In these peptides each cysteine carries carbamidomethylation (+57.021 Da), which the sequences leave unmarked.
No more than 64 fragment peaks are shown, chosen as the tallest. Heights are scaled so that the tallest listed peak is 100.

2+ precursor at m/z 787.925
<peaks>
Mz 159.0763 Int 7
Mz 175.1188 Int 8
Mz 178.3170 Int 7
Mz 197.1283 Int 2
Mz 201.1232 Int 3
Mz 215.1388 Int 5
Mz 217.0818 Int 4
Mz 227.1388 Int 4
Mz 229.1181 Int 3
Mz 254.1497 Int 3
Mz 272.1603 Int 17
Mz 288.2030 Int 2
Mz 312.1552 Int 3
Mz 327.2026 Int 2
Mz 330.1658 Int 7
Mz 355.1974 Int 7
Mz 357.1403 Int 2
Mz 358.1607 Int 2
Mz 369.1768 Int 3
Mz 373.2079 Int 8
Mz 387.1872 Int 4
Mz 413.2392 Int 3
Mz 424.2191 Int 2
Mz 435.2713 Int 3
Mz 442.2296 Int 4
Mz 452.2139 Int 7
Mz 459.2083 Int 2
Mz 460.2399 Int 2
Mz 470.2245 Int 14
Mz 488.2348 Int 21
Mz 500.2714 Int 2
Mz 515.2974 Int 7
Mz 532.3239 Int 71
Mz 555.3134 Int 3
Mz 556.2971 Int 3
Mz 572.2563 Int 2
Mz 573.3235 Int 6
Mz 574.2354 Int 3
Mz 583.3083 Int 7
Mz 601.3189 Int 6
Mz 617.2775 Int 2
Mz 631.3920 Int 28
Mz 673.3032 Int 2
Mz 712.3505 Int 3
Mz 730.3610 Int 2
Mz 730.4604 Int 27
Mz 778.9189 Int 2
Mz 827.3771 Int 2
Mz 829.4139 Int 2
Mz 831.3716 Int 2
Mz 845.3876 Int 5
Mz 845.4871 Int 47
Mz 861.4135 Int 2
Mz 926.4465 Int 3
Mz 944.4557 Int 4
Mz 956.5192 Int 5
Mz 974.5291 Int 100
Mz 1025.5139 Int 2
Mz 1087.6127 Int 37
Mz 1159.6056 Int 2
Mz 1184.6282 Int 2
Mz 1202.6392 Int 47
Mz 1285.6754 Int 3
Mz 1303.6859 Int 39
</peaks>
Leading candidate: TGLTDIEDVVPFIR (0.99)
Mods: none; Molecular formula: C71H115N17O23; Share of listed intensity explained: 91%; Measured neutral mass: 1573.835 Da; Order not shown by the fragments: T1-G2
Interpreted peaks:
b2	159.0763
y1	175.1188
internal VP	197.1283
internal DI-CO	201.1232
internal LT	215.1388
internal TD	217.0818
internal DI	229.1181
b3-H2O	254.1497
b3	272.1603
y2	288.2030
internal LTD-H2O	312.1552
internal LTD	330.1658
b4-H2O	355.1974
internal DIE	358.1607
b4	373.2079
internal GLTD	387.1872
y3	435.2713
internal TDIE	459.2083
a5	460.2399
b5-H2O	470.2245
b5	488.2348
y4-NH3	515.2974
y4	532.3239
a6	573.3235
b6-H2O	583.3083
b6	601.3189
y5	631.3920
b7-H2O	712.3505
b7	730.3610
y6	730.4604
parent-H2O^2	778.9189
b8-H2O	827.3771
b8	845.3876
y7	845.4871
b9-H2O	926.4465
b9	944.4557
y8-H2O	956.5192
y8	974.5291
b10-H2O	1025.5139
y9	1087.6127
y10-H2O	1184.6282
y10	1202.6392
y11-H2O	1285.6754
y11	1303.6859

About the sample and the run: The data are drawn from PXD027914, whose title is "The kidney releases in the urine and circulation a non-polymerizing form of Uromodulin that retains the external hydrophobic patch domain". Recorded for this sample: organism: Homo sapiens; method: Orbitrap Fusion Lumos, trypsin digest, EThcD. Proteolysis was carried out with trypsin. The fragments were produced by HCD.